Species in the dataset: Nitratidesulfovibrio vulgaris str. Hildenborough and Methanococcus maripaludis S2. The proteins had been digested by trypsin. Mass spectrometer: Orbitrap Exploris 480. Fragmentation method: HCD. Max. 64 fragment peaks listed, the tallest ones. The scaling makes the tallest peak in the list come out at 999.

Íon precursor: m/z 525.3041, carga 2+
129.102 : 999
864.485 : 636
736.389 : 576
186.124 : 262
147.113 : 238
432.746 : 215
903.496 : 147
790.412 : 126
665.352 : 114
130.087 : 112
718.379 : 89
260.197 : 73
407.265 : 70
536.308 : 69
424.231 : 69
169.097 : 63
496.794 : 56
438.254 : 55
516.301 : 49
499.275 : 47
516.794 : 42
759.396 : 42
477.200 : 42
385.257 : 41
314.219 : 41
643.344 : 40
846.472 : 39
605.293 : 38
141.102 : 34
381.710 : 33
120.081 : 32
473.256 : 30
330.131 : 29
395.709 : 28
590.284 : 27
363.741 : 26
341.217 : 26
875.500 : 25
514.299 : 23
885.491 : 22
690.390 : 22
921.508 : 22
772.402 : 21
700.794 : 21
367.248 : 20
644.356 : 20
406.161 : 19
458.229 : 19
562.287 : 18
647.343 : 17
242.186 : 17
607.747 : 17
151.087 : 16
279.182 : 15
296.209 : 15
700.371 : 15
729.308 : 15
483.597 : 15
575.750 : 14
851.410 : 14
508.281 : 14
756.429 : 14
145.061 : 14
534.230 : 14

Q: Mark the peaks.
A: [(129.10, "y1-H2O"), (864.49, "y7"), (736.39, "y6"), (186.12, "b2"), (147.11, "y1"), (432.75, "y7++"), (903.50, "b8"), (790.41, "b7"), (665.35, "y5"), (130.09, "y1-NH3"), (718.38, "y6-H2O"), (260.20, "y2"), (407.27, "y3"), (536.31, "y4"), (424.23, "y7-NH3++"), (169.10, "b2-NH3"), (496.79, "y8++"), (516.30, "parent-H2O++"), (516.79, "parent-NH3++"), (477.20, "internal AEEF"), (385.26, "b4"), (314.22, "b3"), (643.34, "b6"), (846.47, "y7-H2O"), (120.08, "imm. F"), (330.13, "internal AEE"), (395.71, "b7++"), (875.50, "a8"), (514.30, "b5"), (885.49, "b8-H2O"), (772.40, "b7-H2O"), (367.25, "b4-H2O"), (406.16, "internal EEF"), (458.23, "internal KAEE"), (647.34, "y5-H2O"), (242.19, "y2-H2O"), (296.21, "b3-H2O")]

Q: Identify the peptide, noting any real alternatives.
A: GKKAEEFLK (firm, 99%)

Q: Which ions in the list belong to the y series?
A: y1, y2, y3, y4, y5, y6, y7 and y8.

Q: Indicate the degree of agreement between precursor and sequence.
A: A theoretical m/z of 525.3031 puts the error at +1.9 ppm.

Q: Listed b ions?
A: b2, b3, b4, b5, b6, b7 and b8.

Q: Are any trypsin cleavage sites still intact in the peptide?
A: No cut occurred after K2 and K3, so the count is 2.